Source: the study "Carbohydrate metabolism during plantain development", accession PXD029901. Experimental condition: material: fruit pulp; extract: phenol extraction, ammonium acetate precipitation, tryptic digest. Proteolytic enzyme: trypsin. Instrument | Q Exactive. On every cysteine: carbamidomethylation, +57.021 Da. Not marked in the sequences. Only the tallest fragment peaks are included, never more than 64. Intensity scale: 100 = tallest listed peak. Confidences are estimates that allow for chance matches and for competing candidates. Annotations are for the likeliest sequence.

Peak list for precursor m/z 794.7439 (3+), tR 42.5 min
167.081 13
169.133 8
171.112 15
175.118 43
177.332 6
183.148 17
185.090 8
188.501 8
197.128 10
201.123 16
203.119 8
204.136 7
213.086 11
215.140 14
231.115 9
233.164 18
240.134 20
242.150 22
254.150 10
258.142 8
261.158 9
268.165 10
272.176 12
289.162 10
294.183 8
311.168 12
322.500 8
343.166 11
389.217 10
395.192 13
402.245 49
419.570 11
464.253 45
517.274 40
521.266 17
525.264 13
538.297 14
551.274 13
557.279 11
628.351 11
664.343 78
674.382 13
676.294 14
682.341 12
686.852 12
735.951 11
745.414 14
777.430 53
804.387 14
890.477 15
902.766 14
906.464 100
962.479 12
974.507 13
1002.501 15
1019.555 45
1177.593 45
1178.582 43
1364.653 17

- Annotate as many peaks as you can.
  y1 +R 175.118 | y2 +N 289.162 | y3 +L 402.245 | y4 +D 517.274 | y5 +F 664.343 | y6 +I 777.430 | y7 +E 906.464 | y8 +I 1019.555 | b2 +GI 171.112 | b3 +A 242.150 | b4 +F 389.217 | b7 +IKD 745.414 | b11 1177.593 | b12++ +W 682.341 | internal DP-CO 185.090 | internal DP 213.086 | internal FI-CO 233.164 | internal FI 261.158

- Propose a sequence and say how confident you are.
  GIAFIKDPDGYWIEIFDLNR
Assignment confidence: very strong, 99%